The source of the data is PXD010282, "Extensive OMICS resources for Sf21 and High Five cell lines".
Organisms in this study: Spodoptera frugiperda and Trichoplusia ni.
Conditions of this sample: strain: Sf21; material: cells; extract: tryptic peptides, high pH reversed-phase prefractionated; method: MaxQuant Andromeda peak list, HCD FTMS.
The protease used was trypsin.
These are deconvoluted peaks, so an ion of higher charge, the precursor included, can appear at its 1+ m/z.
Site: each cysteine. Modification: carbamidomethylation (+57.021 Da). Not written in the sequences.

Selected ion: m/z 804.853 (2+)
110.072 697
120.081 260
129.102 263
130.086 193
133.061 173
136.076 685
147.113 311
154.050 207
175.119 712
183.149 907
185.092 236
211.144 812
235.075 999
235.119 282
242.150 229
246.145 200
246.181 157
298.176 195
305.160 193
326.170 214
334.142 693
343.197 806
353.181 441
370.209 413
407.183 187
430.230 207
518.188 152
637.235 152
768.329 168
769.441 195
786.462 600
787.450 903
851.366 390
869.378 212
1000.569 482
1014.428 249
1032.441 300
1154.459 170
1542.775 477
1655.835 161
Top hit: HPW(kyn)DDITYM(ox)SPLN
Confidence: 0.90
Chemical formula: C71H101N17O24S | Bond coverage: 8 of 12
Fragment matches: 133.061 y1 | 246.145 y2 | 343.197 y3 | 430.230 y4 | 235.119 b2 | 768.329 b6 | 869.378 b7 | 1032.441 b8 | 326.170 y3-17 | 407.183 b3-18 | 637.235 b5-18 | 851.366 b7-18 | 1014.428 b8-18 | 298.176 int SPL | 518.188 int PW(kyn)DD | 110.072 H immonium | 136.076 Y immonium